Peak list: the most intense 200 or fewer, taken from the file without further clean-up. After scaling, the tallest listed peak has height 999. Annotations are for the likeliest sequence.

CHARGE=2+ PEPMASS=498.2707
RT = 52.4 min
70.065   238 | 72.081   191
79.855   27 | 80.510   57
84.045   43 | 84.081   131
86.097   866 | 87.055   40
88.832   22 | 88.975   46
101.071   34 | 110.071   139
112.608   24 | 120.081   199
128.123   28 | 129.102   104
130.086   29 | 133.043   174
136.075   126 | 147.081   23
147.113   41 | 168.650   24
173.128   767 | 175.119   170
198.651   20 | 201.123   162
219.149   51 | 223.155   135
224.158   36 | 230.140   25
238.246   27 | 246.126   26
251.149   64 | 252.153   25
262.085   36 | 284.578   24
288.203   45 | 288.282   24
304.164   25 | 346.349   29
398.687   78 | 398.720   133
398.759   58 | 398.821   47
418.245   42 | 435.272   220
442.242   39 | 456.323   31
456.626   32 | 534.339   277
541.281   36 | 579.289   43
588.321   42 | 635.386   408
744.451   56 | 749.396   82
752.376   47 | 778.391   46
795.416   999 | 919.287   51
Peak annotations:
y1+ +R: 175.119
y2+ +L: 288.203
y3+ +F: 435.272
y4+ +V: 534.339
y5+ +T: 635.386
y6+ +C(+57.02): 795.416
b2+ +SL: 201.123
y3-NH3+: 418.245
y6-NH3+: 778.391
a2+: 173.128
internal-C(+57.02)T: 262.085
imm V: 72.081
imm L/I: 86.097
imm F: 120.081
imm C(cam): 133.043
Top candidate: SLC(+57.02)TVFLR (prob. 99%)
Molecular formula: C44H74N12O12S
Theoretical neutral mass: 994.5270 Da
Mass error: -0.1 ppm
Matched intensity: 65%
Bonds covered: 6 of 7
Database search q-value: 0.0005
Measured neutral mass: 994.527 Da
Order not fixed by the main ion series: S1-L2

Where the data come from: Sample from Schistosoma mansoni. Sample details: material: esophageal fragment of adult worm; time: adult, 45 days after mouse infection. The enzyme used for digestion was trypsin. Data were collected on Q Exactive HF.